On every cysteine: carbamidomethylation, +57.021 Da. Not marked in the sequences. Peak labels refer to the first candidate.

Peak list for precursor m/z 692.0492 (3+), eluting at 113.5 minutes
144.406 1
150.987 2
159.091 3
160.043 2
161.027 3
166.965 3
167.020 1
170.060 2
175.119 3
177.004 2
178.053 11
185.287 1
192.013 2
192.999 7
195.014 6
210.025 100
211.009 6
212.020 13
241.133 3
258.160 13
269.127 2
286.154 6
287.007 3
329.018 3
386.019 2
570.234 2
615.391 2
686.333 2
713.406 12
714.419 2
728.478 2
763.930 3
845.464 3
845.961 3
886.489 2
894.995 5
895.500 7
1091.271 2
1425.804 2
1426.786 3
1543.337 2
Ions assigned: a2 at 258.160 | y12++ at 713.406 | y15++ isotope at 895.500 | b2 at 286.154 | y15++ at 894.995 | y13++ at 763.930 | Imm-W at 159.091 | y14++ isotope at 845.961 | y1 at 175.119 | y14++ at 845.464 | y12 at 1425.804 | y6 at 728.478 | y5 at 615.391 | y15-NH3++ at 886.489
Sequence: WVVYTPEDEVKLAQLKR
Confidence: high
Close rivals: n/a
Theoretical neutral mass: 2073.1259 Da
Precursor mass error: -0.1 ppm
Bond coverage: 7 of 16
Neutral mass: 2073.126 Da

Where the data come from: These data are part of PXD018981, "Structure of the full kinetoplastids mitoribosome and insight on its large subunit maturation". Organisms in this study: Leishmania tarentolae and Trypanosoma cruzi cruzi. Cryo-EM study of mitoribosomes purified from the kinetoplastid parasites Leishmania tarentolae and Trypanosoma cruzi. Proteomics of the purified mitoribosome samples identifies their protein composition. The two species are analysed separately, without a treatment comparison. Enzyme used for proteolysis: trypsin. Spectra were acquired on Q Exactive.